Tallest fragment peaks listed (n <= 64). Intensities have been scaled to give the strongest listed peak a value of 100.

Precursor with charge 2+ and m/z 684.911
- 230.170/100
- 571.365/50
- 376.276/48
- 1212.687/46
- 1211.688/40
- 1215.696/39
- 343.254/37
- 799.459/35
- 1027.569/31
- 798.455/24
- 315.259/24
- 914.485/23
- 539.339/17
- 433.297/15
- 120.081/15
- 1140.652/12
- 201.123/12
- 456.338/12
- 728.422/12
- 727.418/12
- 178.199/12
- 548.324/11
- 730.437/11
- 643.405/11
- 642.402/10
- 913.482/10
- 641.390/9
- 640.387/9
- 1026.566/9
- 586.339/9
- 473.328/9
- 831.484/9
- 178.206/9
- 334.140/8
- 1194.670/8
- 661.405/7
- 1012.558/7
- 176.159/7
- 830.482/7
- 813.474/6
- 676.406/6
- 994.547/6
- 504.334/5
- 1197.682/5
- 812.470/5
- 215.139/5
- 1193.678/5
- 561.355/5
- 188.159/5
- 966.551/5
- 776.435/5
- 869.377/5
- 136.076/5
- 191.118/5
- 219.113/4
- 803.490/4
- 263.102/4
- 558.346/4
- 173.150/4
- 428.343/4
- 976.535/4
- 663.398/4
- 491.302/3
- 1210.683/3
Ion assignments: 376.276: y1; 539.339: y2; 640.387: y3; 727.418: y4; 798.455: y5; 913.482: y6; 1026.566: y7; 343.254: b1; 456.338: b2; 571.365: b3; 642.402: b4; 830.482: b6; 812.470: b6-18; 315.259: a1; 428.343: a2; 136.076: immonium Y; 230.170: cleaved tag
Sequences that fit:
* [TMT6plex]-LLDASTYK[TMT6plex] (99%)
Modified residues: a TMT 6/10/11-plex tag on the N-terminus and a TMT 6/10/11-plex tag on K8
Formula: C57[13C]8H107N11[15N]2O18
Calculated mass: 1367.8066 Da
Intensity explained: 43%
Source protein: Phosphomevalonate kinase (Pmvk, Q9D1G2)
Residues: 62-69
Measured neutral mass: 1367.807 Da
Order not shown by the fragments: none

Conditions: The sample comes from Mus musculus. The sample: run type: fraction series; material: liver; genotype: Hlcs floxed; time: 24 h fasted; tmt mix: eGFP-injected control and iCre-injected Hlcs liver knockout; fraction: 10. Digestion of the proteins employed trypsin. These are HCD spectra acquired on Orbitrap Fusion Lumos.